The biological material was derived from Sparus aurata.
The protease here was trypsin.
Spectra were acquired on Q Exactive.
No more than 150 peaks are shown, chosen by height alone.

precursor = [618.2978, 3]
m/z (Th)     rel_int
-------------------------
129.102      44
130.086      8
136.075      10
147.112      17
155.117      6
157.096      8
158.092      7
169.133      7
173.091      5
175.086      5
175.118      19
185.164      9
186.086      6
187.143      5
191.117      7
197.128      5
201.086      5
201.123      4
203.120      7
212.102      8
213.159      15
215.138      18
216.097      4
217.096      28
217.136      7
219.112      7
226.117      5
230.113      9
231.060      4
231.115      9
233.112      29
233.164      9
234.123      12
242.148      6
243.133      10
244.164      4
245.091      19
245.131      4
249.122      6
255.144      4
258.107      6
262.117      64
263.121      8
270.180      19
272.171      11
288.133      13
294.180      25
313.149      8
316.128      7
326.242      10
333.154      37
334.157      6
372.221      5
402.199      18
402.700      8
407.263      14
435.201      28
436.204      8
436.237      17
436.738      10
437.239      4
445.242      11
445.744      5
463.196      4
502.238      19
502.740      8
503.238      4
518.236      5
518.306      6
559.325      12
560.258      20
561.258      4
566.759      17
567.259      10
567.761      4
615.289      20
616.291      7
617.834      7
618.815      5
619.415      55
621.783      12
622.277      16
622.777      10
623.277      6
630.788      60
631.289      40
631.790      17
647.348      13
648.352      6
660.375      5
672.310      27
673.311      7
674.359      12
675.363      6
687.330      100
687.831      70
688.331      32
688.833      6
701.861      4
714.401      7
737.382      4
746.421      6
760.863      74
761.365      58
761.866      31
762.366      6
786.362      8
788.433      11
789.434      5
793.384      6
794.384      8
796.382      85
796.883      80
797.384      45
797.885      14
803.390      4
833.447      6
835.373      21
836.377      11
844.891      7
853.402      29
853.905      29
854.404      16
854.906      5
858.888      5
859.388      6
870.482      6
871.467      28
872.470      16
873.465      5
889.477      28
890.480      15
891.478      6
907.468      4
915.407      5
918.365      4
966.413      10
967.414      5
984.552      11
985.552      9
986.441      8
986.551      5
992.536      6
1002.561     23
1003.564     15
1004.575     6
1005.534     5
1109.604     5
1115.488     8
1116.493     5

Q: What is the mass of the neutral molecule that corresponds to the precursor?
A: 1851.872 Da. Working: subtract the proton mass 1.00728 from the m/z, then multiply by 3.

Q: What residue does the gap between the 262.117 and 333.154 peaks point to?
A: The gap amounts to 71.037; the matching residue is alanine (A) at residue mass 71.037.

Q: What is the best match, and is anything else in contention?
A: {"FNAFIQEAESRPQC(cam)R": "99%"}

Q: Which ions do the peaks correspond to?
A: 158.092 -> y(1)-NH3, 173.091 -> internal-EA-CO, 175.118 -> y(1), 186.086 -> internal-NA, 191.117 -> internal-AF-CO, 201.086 -> internal-EA, 219.112 -> internal-AF, 226.117 -> internal-PQ, 230.113 -> internal-QE-CO, 234.123 -> a(2), 242.148 -> internal-IQ, 245.091 -> b(2)-NH3, 258.107 -> internal-QE, 262.117 -> b(2), 263.121 -> b(2) iso1, 316.128 -> b(3)-NH3, 333.154 -> b(3), 334.157 -> b(3) iso1, 402.199 -> y(6)++, 402.700 -> y(6)++ iso1, 463.196 -> b(4)-NH3, 502.238 -> y(8)++, 502.740 -> y(8)++ iso1, 503.238 -> y(8)++ iso2, 560.258 -> y(4), 561.258 -> y(4) iso1, 566.759 -> y(9)++, 567.259 -> y(9)++ iso1, 567.761 -> y(9)++ iso2, 621.783 -> y(10)-H2O++, 622.277 -> y(10)-NH3++, 622.777 -> y(10)-NH3++ iso1, 623.277 -> y(10)-NH3++ iso2, 630.788 -> y(10)++, 631.289 -> y(10)++ iso1, 631.790 -> y(10)++ iso2, 687.330 -> y(11)++, 687.831 -> y(11)++ iso1, 688.331 -> y(11)++ iso2, 688.833 -> y(11)++ iso3, 760.863 -> y(12)++, 761.365 -> y(12)++ iso1, 761.866 -> y(12)++ iso2, 762.366 -> y(12)++ iso3, 786.362 -> y(6)-NH3, 796.382 -> y(13)++, 796.883 -> y(13)++ iso1, 797.384 -> y(13)++ iso2, 797.885 -> y(13)++ iso3, 803.390 -> y(6), 844.891 -> y(14)-NH3++, 853.402 -> y(14)++, 853.905 -> y(14)++ iso1, 854.404 -> y(14)++ iso2, 854.906 -> y(14)++ iso3, 915.407 -> y(7)-NH3, 986.441 -> y(8)-NH3, 1115.488 -> y(9)-NH3, 1116.493 -> y(9)-NH3 iso1

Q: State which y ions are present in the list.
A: y1, y4, y6, y8, y9, y10, y11, y12, y13 and y14.